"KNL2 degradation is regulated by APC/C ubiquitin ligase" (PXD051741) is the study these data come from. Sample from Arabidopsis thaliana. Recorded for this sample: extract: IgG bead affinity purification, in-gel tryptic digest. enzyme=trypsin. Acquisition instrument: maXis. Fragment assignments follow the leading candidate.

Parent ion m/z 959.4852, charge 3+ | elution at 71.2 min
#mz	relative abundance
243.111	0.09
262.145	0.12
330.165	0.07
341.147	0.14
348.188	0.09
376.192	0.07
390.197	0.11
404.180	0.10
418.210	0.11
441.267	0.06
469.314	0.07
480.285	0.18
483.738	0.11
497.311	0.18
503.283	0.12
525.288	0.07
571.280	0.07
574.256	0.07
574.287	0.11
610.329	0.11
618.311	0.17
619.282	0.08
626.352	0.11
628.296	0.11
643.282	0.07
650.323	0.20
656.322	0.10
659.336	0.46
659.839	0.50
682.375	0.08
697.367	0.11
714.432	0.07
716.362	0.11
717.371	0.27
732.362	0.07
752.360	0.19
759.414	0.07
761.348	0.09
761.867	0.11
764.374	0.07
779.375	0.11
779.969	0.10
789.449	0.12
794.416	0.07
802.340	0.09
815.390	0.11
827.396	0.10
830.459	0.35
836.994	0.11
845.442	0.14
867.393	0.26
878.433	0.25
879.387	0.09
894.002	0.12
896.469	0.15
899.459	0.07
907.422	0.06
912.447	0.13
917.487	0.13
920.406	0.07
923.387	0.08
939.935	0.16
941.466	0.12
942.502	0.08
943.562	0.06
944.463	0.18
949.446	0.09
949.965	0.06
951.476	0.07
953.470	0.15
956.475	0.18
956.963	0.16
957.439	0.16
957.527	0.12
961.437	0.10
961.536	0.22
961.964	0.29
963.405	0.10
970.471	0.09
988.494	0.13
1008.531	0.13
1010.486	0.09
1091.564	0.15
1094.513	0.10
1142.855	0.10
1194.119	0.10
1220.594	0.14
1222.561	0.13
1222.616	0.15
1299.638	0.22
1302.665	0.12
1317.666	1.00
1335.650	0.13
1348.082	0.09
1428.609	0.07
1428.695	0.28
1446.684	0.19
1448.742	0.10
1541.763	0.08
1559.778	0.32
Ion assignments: 262.145 y2 +DK, 390.197 y3 +Q, 503.283 y4 +I, 618.311 y5 +D, 717.371 y6 +V, 830.459 y7 +I, 1091.564 y9 +NF, 1220.594 y10 +E, 659.336 y11²⁺ +P, 497.311 b5, 626.352 b6 +E, 988.494 b10, 1317.666 b13 +IES, 1446.684 b14 +E, 1559.778 b15 +L, 650.323 y11-H2O²⁺, 815.390 y14-NH3²⁺, 480.285 b5-NH3, 970.471 b10-H2O, 1299.638 b13-H2O, 1428.695 b14-H2O, 1541.763 b15-H2O, 469.314 a5, 953.470 prec-H2O³⁺, 330.165 IES internal, 341.147 PEN internal, 441.267 IVDI internal, 659.839 y11²⁺ iso1
ID: GLINVESSSTIESELPENFIVDIQDK (confidence 99%)
Explained intensity: 43% | Bonds covered: 14 of 25